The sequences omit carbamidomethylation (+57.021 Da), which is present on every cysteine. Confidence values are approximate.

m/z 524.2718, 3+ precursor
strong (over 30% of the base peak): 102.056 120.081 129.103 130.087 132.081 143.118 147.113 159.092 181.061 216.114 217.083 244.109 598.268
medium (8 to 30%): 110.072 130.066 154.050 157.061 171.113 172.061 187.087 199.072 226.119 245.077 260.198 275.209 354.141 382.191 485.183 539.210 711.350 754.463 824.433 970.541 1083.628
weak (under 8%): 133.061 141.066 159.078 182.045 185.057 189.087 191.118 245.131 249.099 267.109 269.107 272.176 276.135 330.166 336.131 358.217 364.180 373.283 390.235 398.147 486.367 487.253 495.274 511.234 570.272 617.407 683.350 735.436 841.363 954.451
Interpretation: DEGWLSEHMLILK
Confidence: 99%
Chemical formula: C71H111N17O21S
Calculated monoisotopic mass: 1569.7861 Da
Mass error: +4.7 ppm
Intensity explained: 49%
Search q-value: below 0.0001
Source protein: Phosphoenolpyruvate carboxykinase [GTP] (pckG, A0A0B7H049)
Neutral mass: 1569.794 Da
Order taken from the database: D1-E2, G3-W4, S6-E7
Peak identities:
m/z 217.083: a2+
m/z 129.103: y1-H2O+
m/z 159.092: immonium W
m/z 147.113: y1+
m/z 102.056: immonium E
m/z 130.087: y1-NH3+
m/z 970.541: y8+
m/z 245.077: b2+
m/z 110.072: immonium H
m/z 754.463: y6+
m/z 260.198: y2+
m/z 354.141: int SEH
m/z 1083.628: y9+
m/z 485.183: int SEHM
m/z 382.191: int HML
m/z 617.407: y5+
m/z 486.367: y4+
m/z 336.131: int SEH-H2O
m/z 495.274: int HMLI
m/z 373.283: y3+
m/z 511.234: int EHML
m/z 330.166: int LSE
m/z 398.147: int EHM
m/z 358.217: int MLI

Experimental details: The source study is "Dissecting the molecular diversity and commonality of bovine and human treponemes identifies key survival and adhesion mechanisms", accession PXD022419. The sample: material: cell pellet. Cleavage enzyme: trypsin. Spectrometer: Q Exactive.